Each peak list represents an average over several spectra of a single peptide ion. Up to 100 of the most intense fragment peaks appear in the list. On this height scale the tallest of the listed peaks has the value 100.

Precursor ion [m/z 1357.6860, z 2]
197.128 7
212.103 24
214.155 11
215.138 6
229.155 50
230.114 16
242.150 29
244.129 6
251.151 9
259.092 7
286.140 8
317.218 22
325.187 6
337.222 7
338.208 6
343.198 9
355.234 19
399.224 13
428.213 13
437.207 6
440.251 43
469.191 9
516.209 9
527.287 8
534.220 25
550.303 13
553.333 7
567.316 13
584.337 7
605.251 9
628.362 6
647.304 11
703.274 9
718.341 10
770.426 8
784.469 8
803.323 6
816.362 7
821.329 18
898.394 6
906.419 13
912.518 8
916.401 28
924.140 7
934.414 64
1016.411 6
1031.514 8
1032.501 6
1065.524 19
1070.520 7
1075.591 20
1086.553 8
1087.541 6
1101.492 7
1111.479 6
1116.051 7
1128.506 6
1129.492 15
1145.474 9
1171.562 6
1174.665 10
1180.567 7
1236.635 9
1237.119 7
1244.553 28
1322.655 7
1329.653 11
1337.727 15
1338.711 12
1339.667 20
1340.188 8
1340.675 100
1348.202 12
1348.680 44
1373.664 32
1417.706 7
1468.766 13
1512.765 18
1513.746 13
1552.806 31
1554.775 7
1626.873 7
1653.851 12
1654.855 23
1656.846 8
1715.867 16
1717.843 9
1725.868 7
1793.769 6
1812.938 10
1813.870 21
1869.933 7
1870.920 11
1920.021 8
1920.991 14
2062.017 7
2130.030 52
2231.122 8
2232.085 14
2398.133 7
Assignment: QLIQ[Deamidated]TPYGSAWMYVYQRPVDGLK
Probability correct: 99%
Modifications: deamidation on Q4
Order not fixed by the main ion series: Q1-L2, P6-Y7, P18-D20, G21-K23
Peak labels:
* 214.155 = a2
* 242.150 = b2
* 286.140 = int. DGL
* 317.218 = y3
* 337.222 = b3-H2O
* 338.208 = b3-NH3
* 355.234 = b3
* 567.316 = b5-H2O
* 628.362 = y6
* 784.469 = y7
* 912.518 = y8
* 1065.524 = y18 2+
* 1075.591 = y9
* 1116.051 = y19 2+
* 1171.562 = y20-H2O 2+
* 1174.665 = y10
* 1180.567 = y20 2+
* 1237.119 = y21 2+
* 1337.727 = y11
* 1338.711 = y11 13C
* 1348.680 = precursor-H2O 2+
* 1468.766 = y12
* 1654.855 = y13
* 1725.868 = y14
* 1812.938 = y15
* 1869.933 = y16
* 1870.920 = y16 13C
* 2130.030 = y18
* 2231.122 = y19
* 2398.133 = b20

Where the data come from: The analysed material came from Escherichia coli. How were the ions fragmented? By HCD.